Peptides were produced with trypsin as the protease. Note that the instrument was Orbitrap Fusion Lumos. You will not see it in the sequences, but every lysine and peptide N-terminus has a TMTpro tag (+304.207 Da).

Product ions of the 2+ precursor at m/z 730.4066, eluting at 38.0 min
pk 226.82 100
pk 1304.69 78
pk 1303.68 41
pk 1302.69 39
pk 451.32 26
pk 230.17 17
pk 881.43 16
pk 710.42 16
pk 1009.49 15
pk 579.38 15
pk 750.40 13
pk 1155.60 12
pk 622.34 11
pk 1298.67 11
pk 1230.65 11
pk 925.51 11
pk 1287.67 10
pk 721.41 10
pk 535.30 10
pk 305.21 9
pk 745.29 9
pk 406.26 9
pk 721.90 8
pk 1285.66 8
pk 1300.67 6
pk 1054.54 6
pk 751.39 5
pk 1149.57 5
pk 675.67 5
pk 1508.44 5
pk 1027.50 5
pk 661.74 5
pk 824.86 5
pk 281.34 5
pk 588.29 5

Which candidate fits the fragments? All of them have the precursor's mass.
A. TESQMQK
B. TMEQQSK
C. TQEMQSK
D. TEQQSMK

A
b and y ions that find a matching peak: 10 for A, 4 for B, 4 for C and 6 for D.

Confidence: confident
Explained peaks: 451.32 [y1] | 579.38 [y2] | 710.42 [y3] | 925.51 [y5] | 406.26 [b1] | 535.30 [b2] | 622.34 [b3] | 750.40 [b4] | 881.43 [b5] | 1009.49 [b6] | 721.41 [p-H2O++] | 721.90 [p-NH3++] | 305.21 [intact tag]